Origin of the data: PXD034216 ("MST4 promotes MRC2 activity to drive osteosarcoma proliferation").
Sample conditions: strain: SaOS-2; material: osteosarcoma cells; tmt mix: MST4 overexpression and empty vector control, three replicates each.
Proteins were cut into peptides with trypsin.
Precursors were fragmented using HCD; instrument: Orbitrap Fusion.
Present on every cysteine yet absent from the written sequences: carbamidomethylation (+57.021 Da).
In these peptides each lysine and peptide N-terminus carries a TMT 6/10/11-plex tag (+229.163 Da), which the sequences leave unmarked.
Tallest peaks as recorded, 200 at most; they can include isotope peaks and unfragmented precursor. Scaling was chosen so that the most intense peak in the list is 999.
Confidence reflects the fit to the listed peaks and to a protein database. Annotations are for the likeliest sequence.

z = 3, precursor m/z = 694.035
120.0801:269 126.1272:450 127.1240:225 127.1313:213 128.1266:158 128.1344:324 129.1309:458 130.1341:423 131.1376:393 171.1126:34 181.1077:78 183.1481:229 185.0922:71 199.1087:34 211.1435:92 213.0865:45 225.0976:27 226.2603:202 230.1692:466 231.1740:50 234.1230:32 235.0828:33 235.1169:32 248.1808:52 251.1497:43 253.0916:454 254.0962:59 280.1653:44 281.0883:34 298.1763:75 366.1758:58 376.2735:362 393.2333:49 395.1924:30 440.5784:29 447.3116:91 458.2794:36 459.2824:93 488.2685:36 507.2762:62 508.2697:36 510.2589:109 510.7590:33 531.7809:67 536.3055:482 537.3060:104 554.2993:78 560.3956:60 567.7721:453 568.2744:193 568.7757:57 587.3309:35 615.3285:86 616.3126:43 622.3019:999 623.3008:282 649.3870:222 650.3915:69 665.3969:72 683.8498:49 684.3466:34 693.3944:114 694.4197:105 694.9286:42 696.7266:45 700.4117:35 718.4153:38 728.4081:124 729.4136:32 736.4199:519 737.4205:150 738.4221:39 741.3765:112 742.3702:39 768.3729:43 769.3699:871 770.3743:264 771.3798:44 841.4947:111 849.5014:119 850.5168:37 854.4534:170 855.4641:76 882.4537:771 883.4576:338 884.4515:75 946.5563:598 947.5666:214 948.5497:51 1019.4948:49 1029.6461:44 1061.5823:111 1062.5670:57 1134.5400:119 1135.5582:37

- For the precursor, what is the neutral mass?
  Multiplying (m/z − 1.00728) by 3 gives a neutral mass of 2079.083 Da.

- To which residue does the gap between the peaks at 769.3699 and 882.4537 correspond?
  The peaks are 113.0838 apart, matching leucine or isoleucine (L/I) with residue mass 113.0841.

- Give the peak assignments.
  120.0801 = Imm-F | 126.1272 = tag reporter | 127.1240 = tag reporter | 127.1313 = tag reporter | 128.1266 = tag reporter | 128.1344 = tag reporter | 129.1309 = tag reporter | 130.1341 = tag reporter | 131.1376 = tag reporter | 183.1481 = internal PL-CO | 185.0922 = internal DP-CO | 211.1435 = internal PL | 213.0865 = internal DP | 225.0976 = internal HD-CO | 230.1692 = tag ion | 231.1740 = tag ion M+1 | 251.1497 = internal LH | 253.0916 = internal HD | 254.0962 = internal HD M+1 | 280.1653 = internal PLS-H2O | 298.1763 = internal PLS | 366.1758 = internal LHD | 376.2735 = y1 | 393.2333 = b1 | 507.2762 = b2 | 510.2589 = b6++ | 510.7590 = b6++ M+1 | 536.3055 = y2 | 537.3060 = y2 M+1 | 567.7721 = b7++ | 568.2744 = b7++ M+1 | 568.7757 = b7++ M+2 | 622.3019 = b3 | 623.3008 = b3 M+1 | 649.3870 = y3 | 650.3915 = y3 M+1 | 718.4153 = y4-H2O | 736.4199 = y4 | 737.4205 = y4 M+1 | 738.4221 = y4 M+2 | 741.3765 = a4 | 769.3699 = b4 | 770.3743 = b4 M+1 | 771.3798 = b4 M+2 | 849.5014 = y5 | 854.4534 = a5 | 855.4641 = a5 M+1 | 882.4537 = b5 | 883.4576 = b5 M+1 | 946.5563 = y6 | 947.5666 = y6 M+1 | 1061.5823 = y7 | 1134.5400 = b7

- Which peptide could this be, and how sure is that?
  YNDFLHDPLSLCK
Match confidence: 99%

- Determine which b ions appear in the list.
  b1, b2, b3, b4, b5, b6 and b7.

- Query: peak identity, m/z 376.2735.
  The peak at m/z 376.2735 belongs to y1, i.e. the last residue (K), charge 1+.